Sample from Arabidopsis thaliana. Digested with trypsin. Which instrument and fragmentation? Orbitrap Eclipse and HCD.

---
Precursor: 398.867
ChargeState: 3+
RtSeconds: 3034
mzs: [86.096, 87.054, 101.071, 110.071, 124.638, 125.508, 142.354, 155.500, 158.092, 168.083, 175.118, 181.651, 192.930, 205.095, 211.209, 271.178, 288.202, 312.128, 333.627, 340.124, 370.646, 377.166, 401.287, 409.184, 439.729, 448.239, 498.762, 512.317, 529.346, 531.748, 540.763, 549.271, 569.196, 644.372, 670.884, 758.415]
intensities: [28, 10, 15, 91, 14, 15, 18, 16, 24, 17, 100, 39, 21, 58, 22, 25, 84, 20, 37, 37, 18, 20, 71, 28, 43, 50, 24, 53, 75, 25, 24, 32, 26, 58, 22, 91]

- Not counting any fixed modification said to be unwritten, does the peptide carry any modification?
  Negative.

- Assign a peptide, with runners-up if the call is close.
  PSDHNDQLLR
Conf.: confident
Runners-up: none close

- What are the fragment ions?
  imm(L/I) at 86.096, imm(N) at 87.054, imm(Q) at 101.071, imm(H) at 110.071, y1-NH3 at 158.092, y1 at 175.118, y2-NH3 at 271.178, y2 at 288.202, b6^2+ at 333.627, internal-SDH at 340.124, y3 at 401.287, y7-NH3^2+ at 439.729, y7^2+ at 448.239, y4-NH3 at 512.317, y4 at 529.346, y9^2+ at 549.271, y5 at 644.372, y6 at 758.415

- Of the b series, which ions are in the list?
  b6.

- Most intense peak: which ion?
  m/z 175.118 is assigned as y1, that is, the last residue (R), charge 1+.

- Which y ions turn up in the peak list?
  y1, y2, y3, y4, y5, y6, y7 and y9.